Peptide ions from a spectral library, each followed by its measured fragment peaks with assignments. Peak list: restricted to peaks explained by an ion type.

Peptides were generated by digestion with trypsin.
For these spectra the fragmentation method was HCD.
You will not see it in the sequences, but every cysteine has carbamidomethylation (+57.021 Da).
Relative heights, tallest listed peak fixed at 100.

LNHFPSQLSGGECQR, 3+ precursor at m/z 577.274
159.076	8	internal GE-CO
175.119	21	y1
187.071	8	internal GE
201.123	5	internal LS
242.151	6	internal QL
285.133	11	internal HF
365.193	33	b3
399.178	7	internal NHF
416.213	9	internal SQLS
463.207	24	y3
512.263	27	b4
592.254	8	y4
649.272	24	y5
696.342	7	b6
706.289	98	y6
793.326	100	y7
824.406	29	b7
906.405	26	y8
937.489	7	b8
Certainty: 99%

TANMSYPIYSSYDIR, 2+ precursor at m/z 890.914
145.096	4	a2
173.093	4	b2
175.119	12	y1
211.145	4	internal PI
246.091	6	internal NM
287.136	23	b3
288.202	47	y2
505.210	3	b5
740.359	12	y6
903.427	13	y7
1016.498	5	y8
1113.558	100	y9
1276.618	24	y10
1363.657	21	y11
1494.708	4	y12
Certainty: 99%

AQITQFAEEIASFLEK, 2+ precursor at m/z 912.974
147.112	4	y1
172.108	2	a2
183.076	25	b2-NH3
197.128	4	internal IT-H2O
200.103	100	b2
215.139	11	internal IT
230.113	13	internal TQ
235.108	2	internal SF
243.134	2	internal EI
258.145	6	y2-H2O
276.157	6	y2
288.134	2	internal ASF-H2O
306.143	2	internal ASF
313.186	18	b3
325.187	7	internal QIT-H2O
330.130	4	internal AEE
343.200	6	internal QIT
347.172	4	internal QFA
377.183	5	internal TQF
389.240	11	y3
396.224	10	b4-H2O
414.235	9	b4
443.216	2	internal AEEI
448.219	4	internal TQFA
477.199	2	internal FAEE
490.268	2	internal ITQF
524.285	2	b5-H2O
536.308	14	y4
542.295	3	b5
623.341	24	y5
689.366	5	b6
694.377	27	y6
807.466	13	y7
889.437	2	b8
936.504	14	y8
1018.495	2	b9
1047.533	3	y9-H2O
1065.544	20	y9
1118.565	2	y10-H2O
1136.583	39	y10
1265.634	2	y11-H2O
1283.651	37	y11
1394.688	9	y12-NH3
1411.717	10	y12
1512.756	27	y13
1625.844	8	y14
Certainty: 99%